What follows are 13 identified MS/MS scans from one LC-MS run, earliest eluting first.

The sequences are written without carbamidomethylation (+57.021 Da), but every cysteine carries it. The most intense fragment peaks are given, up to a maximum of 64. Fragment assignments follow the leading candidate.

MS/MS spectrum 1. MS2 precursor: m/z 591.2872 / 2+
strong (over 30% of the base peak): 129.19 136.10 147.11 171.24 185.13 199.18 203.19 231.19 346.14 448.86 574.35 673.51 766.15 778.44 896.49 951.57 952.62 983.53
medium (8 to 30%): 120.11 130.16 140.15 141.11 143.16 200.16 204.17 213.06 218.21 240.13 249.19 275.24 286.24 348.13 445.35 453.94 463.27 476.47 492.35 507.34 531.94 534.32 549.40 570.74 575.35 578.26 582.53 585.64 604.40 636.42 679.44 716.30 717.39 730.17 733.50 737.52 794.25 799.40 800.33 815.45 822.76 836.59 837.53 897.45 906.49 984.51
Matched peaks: 147.11 y1; 218.21 y2; 549.40 y5; 275.24 y5^2+; 636.42 y6; 799.40 y7; 896.49 y8; 448.86 y8^2+; 983.53 y9; 492.35 y9^2+; 199.18 b2; 286.24 b3; 129.19 y1-H2O; 171.24 a2; 582.53 precursor-H2O^2+; 136.10 immonium Y; 800.33 y7 13C; 897.45 y8 13C; 984.51 y9 13C
Interpretation: VVSPYSSEDAK - confident, 99%
Elemental formula: C51H80N12O20 | Bond coverage: 7 of 10 | Residues whose order the peaks leave open: S7-D9

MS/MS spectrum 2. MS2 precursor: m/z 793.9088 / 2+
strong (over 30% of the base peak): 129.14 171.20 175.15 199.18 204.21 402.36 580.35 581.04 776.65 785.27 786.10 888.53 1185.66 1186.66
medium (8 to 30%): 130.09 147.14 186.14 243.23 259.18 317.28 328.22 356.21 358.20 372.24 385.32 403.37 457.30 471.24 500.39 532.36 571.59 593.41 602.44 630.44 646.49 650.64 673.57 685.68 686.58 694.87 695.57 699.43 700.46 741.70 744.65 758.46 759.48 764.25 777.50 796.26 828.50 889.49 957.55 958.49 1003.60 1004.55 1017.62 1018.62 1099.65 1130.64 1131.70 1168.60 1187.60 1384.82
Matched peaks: 175.15 y1; 402.36 y3; 630.44 y5; 759.48 y6; 888.53 y7; 1003.60 y8; 580.35 y9^2+; 673.57 y11^2+; 699.43 b6; 828.50 b7; 957.55 b8; 1185.66 b10; 593.41 b10^2+; 650.64 b11^2+; 385.32 y3-NH3; 500.39 y4-NH3; 1168.60 b10-NH3; 1384.82 a12; 785.27 precursor-H2O^2+; 403.37 y3 13C; 700.46 b6 13C; 889.49 y7 13C; 958.49 b8 13C; 1004.55 y8 13C; 1186.66 b10 13C
Interpretation: KLADRDEEIDNLR - confident, 99%
Elemental formula: C65H111N21O25 | Bond coverage: 9 of 12 | Residues whose order the peaks leave open: K1-L2, A3-D4, I9-D10

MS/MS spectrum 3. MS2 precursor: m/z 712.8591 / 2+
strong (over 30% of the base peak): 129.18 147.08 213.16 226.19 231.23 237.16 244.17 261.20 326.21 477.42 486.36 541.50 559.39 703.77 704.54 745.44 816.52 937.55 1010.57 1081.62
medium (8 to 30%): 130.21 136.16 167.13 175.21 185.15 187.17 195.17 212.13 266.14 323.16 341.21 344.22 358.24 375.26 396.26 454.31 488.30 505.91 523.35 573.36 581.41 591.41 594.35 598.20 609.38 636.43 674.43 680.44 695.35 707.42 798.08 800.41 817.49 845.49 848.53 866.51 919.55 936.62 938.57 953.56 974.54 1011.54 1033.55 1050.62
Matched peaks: 147.08 y1; 261.20 y2; 375.26 y3; 488.30 y4; 559.39 y5; 674.43 y6; 745.44 y7; 816.52 y8; 953.56 y9; 477.42 y9^2+; 1010.57 y10; 505.91 y10^2+; 1081.62 y11; 541.50 y11^2+; 231.23 b2; 344.22 b3; 609.38 b6; 680.44 b7; 866.51 b9; 937.55 b10; 1050.62 b11; 129.18 y1-H2O; 244.17 y2-NH3; 358.24 y3-NH3; 213.16 b2-H2O; 326.21 b3-H2O; 454.31 b5-H2O; 591.41 b6-H2O; 848.53 b9-H2O; 919.55 b10-H2O; 581.41 a6; 703.77 precursor-H2O^2+; 817.49 y8 13C; 938.57 b10 13C; 1011.54 y10 13C
Interpretation: ETIAGHAADALNNK - confident, 99%
Elemental formula: C59H97N19O22 | Bond coverage: 12 of 13 | Residues whose order the peaks leave open: E1-T2

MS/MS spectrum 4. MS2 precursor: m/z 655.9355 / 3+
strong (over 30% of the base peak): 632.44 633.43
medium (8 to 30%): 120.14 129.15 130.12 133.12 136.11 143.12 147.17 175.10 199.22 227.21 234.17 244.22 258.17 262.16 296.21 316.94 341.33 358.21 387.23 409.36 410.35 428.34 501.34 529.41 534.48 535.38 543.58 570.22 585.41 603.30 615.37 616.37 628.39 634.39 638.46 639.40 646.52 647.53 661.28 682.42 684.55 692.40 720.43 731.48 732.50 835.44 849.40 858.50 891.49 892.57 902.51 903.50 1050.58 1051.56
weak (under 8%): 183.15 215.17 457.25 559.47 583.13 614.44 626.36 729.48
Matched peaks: 175.10 y1; 632.44 y5; 316.94 y5^2+; 731.48 y6; 891.49 y7; 559.47 y9^2+; 849.40 b7; 614.44 y5-H2O; 615.37 y5-NH3; 258.17 a3; 529.41 b5 or b9-H2O^2+; 633.43 y5 13C; 892.57 y7 13C
Interpretation: TSPDQCCPECVPTCVR - confident, 99%
Elemental formula: C76H124N24O29S4 | Bond coverage: 5 of 15 | Residues whose order the peaks leave open: T1-C7, P8-E9, P12-V15

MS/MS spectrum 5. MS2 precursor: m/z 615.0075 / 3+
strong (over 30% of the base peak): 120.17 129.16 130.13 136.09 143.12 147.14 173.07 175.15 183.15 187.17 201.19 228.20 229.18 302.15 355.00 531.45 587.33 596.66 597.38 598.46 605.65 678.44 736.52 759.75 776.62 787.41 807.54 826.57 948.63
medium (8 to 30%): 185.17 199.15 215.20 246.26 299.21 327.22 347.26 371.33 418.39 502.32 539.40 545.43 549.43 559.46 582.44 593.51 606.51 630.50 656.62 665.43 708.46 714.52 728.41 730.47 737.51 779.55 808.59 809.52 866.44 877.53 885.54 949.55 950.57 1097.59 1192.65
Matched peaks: 147.14 y1; 246.26 y2; 347.26 y3; 418.39 y4; 531.45 y5; 630.50 y6; 730.47 y15^2+; 539.40 y16^3+; 228.20 b2; 665.43 b6; 736.52 b7; 807.54 b8; 129.16 y1-H2O; 545.43 y11-H2O^2+; 708.46 a7; 779.55 a8; 737.51 b7 13C
Interpretation: LNRLPAAASGDM[+15.9949]VLATVK - confident, 99%
Elemental formula: C79H139N23O25S | Bond coverage: 11 of 17 | Residues whose order the peaks leave open: L1-N2, L4-A6, S9-M12

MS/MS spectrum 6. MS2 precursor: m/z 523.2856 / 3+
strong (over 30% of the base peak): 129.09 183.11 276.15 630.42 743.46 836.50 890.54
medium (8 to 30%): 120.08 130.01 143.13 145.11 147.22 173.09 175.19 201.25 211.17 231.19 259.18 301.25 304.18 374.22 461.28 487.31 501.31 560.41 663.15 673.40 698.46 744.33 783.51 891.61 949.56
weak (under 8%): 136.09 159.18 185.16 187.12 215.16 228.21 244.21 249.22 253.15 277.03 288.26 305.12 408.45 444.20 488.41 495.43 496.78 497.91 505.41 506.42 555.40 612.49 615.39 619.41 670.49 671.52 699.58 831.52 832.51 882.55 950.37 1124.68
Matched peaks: 147.22 y1; 555.40 y5; 670.49 y6; 783.51 y7; 882.55 y8; 1124.68 y10; 619.41 y11^2+; 663.15 y12^2+; 698.46 y13^2+; 173.09 b2; 244.21 b3; 444.20 b5; 129.09 y1-H2O; 496.78 y9-H2O^2+; 145.11 a2
Interpretation: TAASLNQVLDHLSAK - probable, 90%
Elemental formula: C67H114N20O23 | Bond coverage: 9 of 14 | Residues whose order the peaks leave open: T1-A2, N6-Q7, H11-A14

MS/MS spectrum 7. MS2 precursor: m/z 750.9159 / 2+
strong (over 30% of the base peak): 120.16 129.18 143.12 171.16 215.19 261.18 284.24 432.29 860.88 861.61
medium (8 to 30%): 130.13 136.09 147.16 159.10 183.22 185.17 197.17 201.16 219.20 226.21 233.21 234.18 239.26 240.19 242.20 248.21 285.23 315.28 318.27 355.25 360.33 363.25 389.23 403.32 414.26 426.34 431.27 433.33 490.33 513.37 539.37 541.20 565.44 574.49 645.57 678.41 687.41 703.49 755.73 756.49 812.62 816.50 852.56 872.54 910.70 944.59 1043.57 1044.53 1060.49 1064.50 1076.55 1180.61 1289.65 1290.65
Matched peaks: 147.16 y1; 363.25 y3; 703.49 y6; 816.50 y7; 944.59 y8; 129.18 y1-H2O; 426.34 b4-H2O; 539.37 b5-H2O; 215.19 a2
Interpretation: EISNLQIQLVESK - probable, 90%
Elemental formula: C65H113N17O23 | Bond coverage: 5 of 12 | Residues whose order the peaks leave open: E1-L5, Q8-V10, E11-S12

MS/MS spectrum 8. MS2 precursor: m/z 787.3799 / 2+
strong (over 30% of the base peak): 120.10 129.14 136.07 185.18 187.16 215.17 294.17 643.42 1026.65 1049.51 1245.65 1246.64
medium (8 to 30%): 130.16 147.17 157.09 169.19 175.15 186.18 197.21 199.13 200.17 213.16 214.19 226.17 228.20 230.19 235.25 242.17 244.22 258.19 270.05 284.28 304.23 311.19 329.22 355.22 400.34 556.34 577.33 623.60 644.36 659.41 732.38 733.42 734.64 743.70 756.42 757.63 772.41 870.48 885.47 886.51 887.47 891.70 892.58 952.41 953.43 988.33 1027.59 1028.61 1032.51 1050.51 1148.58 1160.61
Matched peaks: 147.17 y1; 294.17 y2; 556.34 y4; 643.42 y5; 772.41 y6; 886.51 y7; 1049.51 y8; 1148.58 y9; 1245.65 y10; 623.60 y10^2+; 215.17 b2; 329.22 b3; 129.14 y1-H2O; 1032.51 y8-NH3; 197.21 b2-H2O; 311.19 b3-H2O; 187.16 a2; 120.10 immonium F; 136.07 immonium Y; 644.36 y5 13C; 887.47 y7 13C; 1050.51 y8 13C; 1246.64 y10 13C
Interpretation: TLNPVYNESFDFK - confident, 99%
Elemental formula: C73H104N16O23 | Bond coverage: 10 of 12 | Residues whose order the peaks leave open: T1-L2, F10-D11

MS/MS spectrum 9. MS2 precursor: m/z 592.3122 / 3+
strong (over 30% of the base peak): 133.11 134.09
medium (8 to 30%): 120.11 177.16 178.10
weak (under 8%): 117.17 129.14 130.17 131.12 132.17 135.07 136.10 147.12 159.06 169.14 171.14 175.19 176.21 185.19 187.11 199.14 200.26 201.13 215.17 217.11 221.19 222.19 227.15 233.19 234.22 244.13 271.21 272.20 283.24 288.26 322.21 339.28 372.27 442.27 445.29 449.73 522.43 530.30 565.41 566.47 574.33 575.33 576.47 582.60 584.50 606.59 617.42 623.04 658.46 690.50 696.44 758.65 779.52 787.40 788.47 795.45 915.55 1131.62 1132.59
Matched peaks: 175.19 y1; 530.30 y4; 617.42 y5; 787.40 y7; 915.55 y8; 1131.62 y10; 566.47 y10^2+; 696.44 y12^2+; 271.21 b3; 120.11 immonium F; 1132.59 y10 13C
Interpretation: VNGLFISEQGLSHFAR - probable, 90%
Elemental formula: C80H123N23O23 | Bond coverage: 8 of 15 | Residues whose order the peaks leave open: V1-G3, F5-I6, S7-E8, G10-L11, H13-A15

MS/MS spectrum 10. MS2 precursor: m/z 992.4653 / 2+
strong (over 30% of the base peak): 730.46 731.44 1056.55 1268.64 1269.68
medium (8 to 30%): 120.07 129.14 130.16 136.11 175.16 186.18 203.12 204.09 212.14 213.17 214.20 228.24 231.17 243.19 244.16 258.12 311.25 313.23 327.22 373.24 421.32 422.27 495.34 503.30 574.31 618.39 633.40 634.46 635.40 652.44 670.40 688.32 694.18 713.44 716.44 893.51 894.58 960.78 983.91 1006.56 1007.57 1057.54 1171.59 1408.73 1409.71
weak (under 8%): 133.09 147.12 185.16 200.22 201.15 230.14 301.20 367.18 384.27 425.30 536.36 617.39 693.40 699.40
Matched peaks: 175.16 y1; 421.32 y3; 536.36 y4; 633.40 y5; 730.46 y6; 893.51 y7; 1056.55 y8; 1171.59 y9; 1268.64 y10; 214.20 b2; 327.22 b3; 384.27 b4; 716.44 b7; 713.44 y6-NH3; 367.18 b4-NH3; 495.34 b5-NH3; 699.40 b7-NH3; 186.18 a2; 688.32 a7; 120.07 immonium F; 136.11 immonium Y; 422.27 y3 13C; 731.44 y6 13C; 894.58 y7 13C; 1057.54 y8 13C; 1269.68 y10 13C
Interpretation: VNLGQGM[+15.9949]PDYYPPDFVR - confident, 99%
Elemental formula: C90H130N22O27S | Bond coverage: 12 of 16 | Residues whose order the peaks leave open: V1-N2, Q5-M7, F15-V16

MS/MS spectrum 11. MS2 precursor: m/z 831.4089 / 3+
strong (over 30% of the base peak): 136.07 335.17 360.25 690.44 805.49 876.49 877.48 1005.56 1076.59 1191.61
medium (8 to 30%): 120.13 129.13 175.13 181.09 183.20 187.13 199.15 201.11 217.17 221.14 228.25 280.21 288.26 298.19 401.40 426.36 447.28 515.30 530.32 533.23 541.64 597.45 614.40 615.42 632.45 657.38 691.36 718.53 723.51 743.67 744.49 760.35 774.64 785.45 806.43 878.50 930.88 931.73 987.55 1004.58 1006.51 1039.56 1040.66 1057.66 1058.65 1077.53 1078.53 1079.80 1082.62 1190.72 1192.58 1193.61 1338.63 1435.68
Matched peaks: 175.13 y1; 288.26 y2; 401.40 y3; 530.32 y4; 690.44 y5; 805.49 y6; 876.49 y7; 1005.56 y8; 1076.59 y9; 1191.61 y10; 1338.63 y11; 1435.68 y12; 718.53 y12^2+; 1079.80 y19^2+; 221.14 b2; 335.17 b3; 533.23 b5; 632.45 b6; 760.35 b7; 1057.66 b10; 987.55 y8-H2O; 515.30 b5-H2O; 614.40 b6-H2O; 1039.56 b10-H2O; 120.13 immonium F; 136.07 immonium Y; 691.36 y5 13C; 806.43 y6 13C; 877.48 y7 13C; 1006.51 y8 13C; 1058.65 b10 13C; 1077.53 y9 13C; 1192.58 y10 13C
Interpretation: YGNPTVKPISPFDAEADCELLR - confident, 99%
Elemental formula: C110H170N28O36S | Bond coverage: 17 of 21 | Residues whose order the peaks leave open: Y1-G2, P4-T5, P8-S10

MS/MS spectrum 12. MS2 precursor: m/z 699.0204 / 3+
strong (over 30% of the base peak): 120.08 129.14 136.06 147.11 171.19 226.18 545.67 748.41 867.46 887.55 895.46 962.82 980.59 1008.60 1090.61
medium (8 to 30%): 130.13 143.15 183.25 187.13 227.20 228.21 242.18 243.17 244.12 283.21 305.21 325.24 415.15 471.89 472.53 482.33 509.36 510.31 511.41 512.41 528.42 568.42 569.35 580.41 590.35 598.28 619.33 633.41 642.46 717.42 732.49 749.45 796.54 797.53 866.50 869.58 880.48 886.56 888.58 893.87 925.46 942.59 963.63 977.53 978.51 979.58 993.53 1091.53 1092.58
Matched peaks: 147.11 y1; 633.41 y6; 796.54 y7; 925.46 y8; 962.82 y18^2+; 171.19 b2; 242.18 b3; 129.14 y1-H2O; 143.15 a2; 120.08 immonium F; 136.06 immonium Y
Interpretation: VAAFPQVFGPGVEYNAETAK - probable, 90%
Elemental formula: C97H143N23O29 | Bond coverage: 6 of 19 | Residues whose order the peaks leave open: V1-A2, F4-V12, N15-A19

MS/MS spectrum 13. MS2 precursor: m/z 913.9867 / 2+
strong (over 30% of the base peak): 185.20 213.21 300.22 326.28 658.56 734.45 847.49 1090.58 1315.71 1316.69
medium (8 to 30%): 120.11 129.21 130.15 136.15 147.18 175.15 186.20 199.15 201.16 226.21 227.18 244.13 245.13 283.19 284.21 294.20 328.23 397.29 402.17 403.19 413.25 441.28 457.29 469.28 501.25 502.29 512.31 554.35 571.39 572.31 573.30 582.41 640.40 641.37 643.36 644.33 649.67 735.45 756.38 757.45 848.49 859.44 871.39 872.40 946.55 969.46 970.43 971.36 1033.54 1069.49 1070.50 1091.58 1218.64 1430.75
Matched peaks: 147.18 y1; 294.20 y2; 457.29 y3; 571.39 y4; 734.45 y5; 847.49 y6; 946.55 y7; 1033.54 y8; 1090.58 y9; 1218.64 y10; 1315.71 y11; 658.56 y11^2+; 1430.75 y12; 213.21 b2; 326.28 b3; 397.29 b4; 512.31 b5; 129.21 y1-H2O; 554.35 y4-NH3; 185.20 a2; 120.11 immonium F; 136.15 immonium Y; 735.45 y5 13C; 848.49 y6 13C; 1091.58 y9 13C; 1316.69 y11 13C
Interpretation: VILADPQGSVLYNYFK - confident, 99%
Elemental formula: C87H131N19O24 | Bond coverage: 14 of 15 | Residues whose order the peaks leave open: V1-I2

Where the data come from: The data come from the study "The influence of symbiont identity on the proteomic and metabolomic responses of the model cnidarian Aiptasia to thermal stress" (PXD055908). Material from Exaiptasia diaphana was analysed. Sample conditions: material: host tissue fraction (symbionts removed). The digestion used trypsin. Fragmentation was carried out by HCD, with Orbitrap Fusion Lumos as the instrument. MS2 resolution: low (0.5 m/z tolerance).